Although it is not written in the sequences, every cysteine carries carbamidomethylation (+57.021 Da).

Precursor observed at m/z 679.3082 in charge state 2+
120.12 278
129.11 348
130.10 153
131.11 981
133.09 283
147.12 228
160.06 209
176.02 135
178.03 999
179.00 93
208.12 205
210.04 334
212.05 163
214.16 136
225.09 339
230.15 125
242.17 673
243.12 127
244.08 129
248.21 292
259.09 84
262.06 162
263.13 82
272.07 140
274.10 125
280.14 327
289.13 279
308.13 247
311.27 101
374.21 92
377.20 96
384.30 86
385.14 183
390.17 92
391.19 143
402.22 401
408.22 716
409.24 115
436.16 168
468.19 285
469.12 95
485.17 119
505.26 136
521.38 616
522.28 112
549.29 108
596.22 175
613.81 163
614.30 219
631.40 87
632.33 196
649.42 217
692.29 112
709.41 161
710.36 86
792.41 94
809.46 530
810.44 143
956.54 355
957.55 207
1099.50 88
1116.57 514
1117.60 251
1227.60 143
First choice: LQCFCQLCTK
Estimated probability: 99%
Modified residues: only the fixed ones | Chemical formula: C56H92N16O17S3 | Monoisotopic mass: 1356.5988 Da | Share of listed intensity explained: 53% | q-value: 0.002 | Peptide ends: one end was not made by the enzyme | Residues the ladder does not order: L1-Q2
Ions assigned:
- 120.12: F immonium
- 129.11: y1-H2O
- 147.12: y1
- 214.16: a2
- 225.09: b2-NH3
- 242.17: b2
- 248.21: y2
- 374.21: a3
- 384.30: b3-H2O
- 385.14: b3-NH3
- 391.19: y3-NH3
- 402.22: b3
- 408.22: y3
- 409.24: y3 isotope
- 521.38: y4
- 522.28: y4 isotope
- 549.29: b4
- 631.40: y5-H2O
- 632.33: y5-NH3
- 649.42: y5
- 692.29: b5-NH3
- 709.41: b5
- 710.36: b5 isotope
- 792.41: y6-NH3
- 809.46: y6
- 810.44: y6 isotope
- 956.54: y7
- 957.55: y7 isotope
- 1099.50: y8-NH3
- 1116.57: y8
- 1117.60: y8 isotope
- 1227.60: y9-NH3

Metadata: Cleaved with trypsin. How were the ions fragmented? By HCD. MS2 resolution: low (0.5 m/z tolerance).